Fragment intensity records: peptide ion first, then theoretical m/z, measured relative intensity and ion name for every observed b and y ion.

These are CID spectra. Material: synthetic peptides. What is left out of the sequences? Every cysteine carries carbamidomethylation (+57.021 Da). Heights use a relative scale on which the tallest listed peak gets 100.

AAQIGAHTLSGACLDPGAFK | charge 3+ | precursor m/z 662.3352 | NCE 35
260.150=3.5 = y5^2+; 271.140=7.0 = b3; 294.181=14.0 = y2; 317.663=5.3 = y6^2+; 325.174=3.5 = b7^2+; 365.218=3.5 = y3; 374.205=5.3 = y7^2+; 375.698=5.3 = b8^2+
384.224=5.3 = b4; 422.240=12.3 = y4; 432.240=8.8 = b9^2+; 441.246=5.3 = b5; 454.221=31.6 = y8^2+; 475.756=14.0 = b10^2+; 489.739=10.5 = y9^2+; 504.267=21.1 = b11^2+
512.283=8.8 = b6; 518.250=26.3 = y10^2+; 519.293=57.9 = y5; 539.786=56.2 = b12^2+; 561.766=17.5 = y11^2+; 618.308=24.6 = y12^2+; 619.801=61.4 = b13^2+; 634.320=100.0 = y6
649.342=5.3 = b7; 668.832=1.8 = y13^2+; 676.343=33.3 = b14^2+; 733.856=31.6 = b15^2+; 737.361=14.0 = y14^2+; 747.404=50.9 = y7; 750.389=10.5 = b8; 772.880=15.8 = y15^2+
782.383=7.0 = b16^2+; 801.391=47.4 = y16^2+; 810.894=7.0 = b17^2+; 846.412=40.4 = b18^2+; 857.933=29.8 = y17^2+; 863.473=36.8 = b9; 907.434=64.9 = y8; 919.946=28.1 = b19^2+
921.962=12.3 = y18^2+; 950.505=15.8 = b10; 978.471=5.3 = y9; 1007.527=8.8 = b11; 1035.493=7.0 = y10; 1078.564=17.5 = b12; 1122.525=12.3 = y11

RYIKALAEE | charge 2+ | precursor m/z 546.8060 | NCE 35
277.103=9.5 = y2; 316.698=3.2 = b5^2+; 320.172=9.5 = b2; 330.682=1.1 = y6^2+; 348.140=14.7 = y3; 373.240=9.5 = b6^2+; 387.224=1.1 = y7^2+; 408.758=8.4 = b7^2+
433.256=50.5 = b3; 461.224=11.6 = y4; 468.755=3.2 = y8^2+; 473.279=73.7 = b8^2+; 532.261=9.5 = y5; 561.351=51.6 = b4; 632.388=51.6 = b5; 660.356=11.6 = y6
745.472=93.7 = b6; 773.440=4.2 = y7; 816.509=100.0 = b7; 936.504=6.3 = y8; 945.552=9.5 = b8

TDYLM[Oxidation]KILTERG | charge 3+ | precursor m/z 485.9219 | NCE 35
217.082=20.7 = b2; 231.619=3.4 = y4^2+; 288.161=8.0 = y5^2+; 344.703=2.3 = y6^2+; 361.183=12.6 = y3; 380.145=9.2 = b3; 384.683=4.6 = b6^2+; 408.751=8.0 = y7^2+
441.225=52.9 = b7^2+; 462.231=90.8 = y4; 493.229=1.1 = b4; 497.768=24.1 = b8^2+; 538.810=23.0 = y9^2+; 548.291=5.7 = b9^2+; 575.315=73.6 = y5; 612.813=3.4 = b10^2+
620.342=100.0 = y10^2+; 640.265=4.6 = b5; 677.855=18.4 = y11^2+; 688.399=3.4 = y6; 768.360=10.3 = b6; 881.444=12.6 = b7

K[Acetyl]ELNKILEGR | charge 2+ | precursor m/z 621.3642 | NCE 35
232.140=79.0 = y2; 300.155=41.0 = b2; 328.192=3.0 = b5^2+; 358.227=2.0 = y6^2+; 361.183=32.0 = y3; 384.734=2.0 = b6^2+; 413.239=34.0 = b3; 415.248=3.0 = y7^2+
441.276=2.0 = b7^2+; 471.790=17.0 = y8^2+; 474.267=100.0 = y4; 505.798=4.0 = b8^2+; 527.282=31.0 = b4; 534.308=4.0 = b9^2+; 536.311=37.0 = y9^2+; 587.351=95.0 = y5
655.377=24.0 = b5; 715.446=43.0 = y6; 768.461=50.0 = b6; 829.489=58.0 = y7; 881.545=31.0 = b7; 942.573=87.0 = y8; 1010.588=93.0 = b8; 1067.609=4.0 = b9
1071.616=19.0 = y9